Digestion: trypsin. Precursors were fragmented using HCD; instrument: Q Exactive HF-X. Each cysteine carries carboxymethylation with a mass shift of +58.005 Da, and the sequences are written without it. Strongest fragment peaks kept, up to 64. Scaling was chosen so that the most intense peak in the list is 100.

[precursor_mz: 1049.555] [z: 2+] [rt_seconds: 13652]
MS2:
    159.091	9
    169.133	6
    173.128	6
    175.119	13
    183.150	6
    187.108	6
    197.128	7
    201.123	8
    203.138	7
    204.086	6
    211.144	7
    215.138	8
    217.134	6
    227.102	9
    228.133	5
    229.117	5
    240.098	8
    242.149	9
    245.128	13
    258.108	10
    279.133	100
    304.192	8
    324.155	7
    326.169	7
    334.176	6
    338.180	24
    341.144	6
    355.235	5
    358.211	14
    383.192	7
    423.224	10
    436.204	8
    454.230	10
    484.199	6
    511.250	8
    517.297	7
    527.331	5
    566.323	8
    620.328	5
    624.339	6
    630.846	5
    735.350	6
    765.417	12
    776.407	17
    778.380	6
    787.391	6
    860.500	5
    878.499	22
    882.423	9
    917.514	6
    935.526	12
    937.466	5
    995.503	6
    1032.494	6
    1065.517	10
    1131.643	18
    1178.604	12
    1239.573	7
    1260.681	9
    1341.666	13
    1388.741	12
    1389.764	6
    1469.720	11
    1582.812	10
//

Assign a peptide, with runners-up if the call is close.
1) ASPFLLQYIQEEILDYR - probable

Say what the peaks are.
y1+ (175.119); y2+ (338.180); y7+ (937.466); y8+ (1065.517); y9+ (1178.604); y10+ (1341.666); y11+ (1469.720); y12+ (1582.812); a3+ (228.133)

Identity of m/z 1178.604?
m/z 1178.604 = y9+; the last 9 residues (IQEEILDYR), charge 1+.

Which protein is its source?
Phosphoribosyl pyrophosphate synthase-associated protein 2 (PRPSAP2, A0A8I3W716, Callithrix jacchus), residues 165 to 181.

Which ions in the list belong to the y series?
y1, y2, y7, y8, y9, y10, y11 and y12.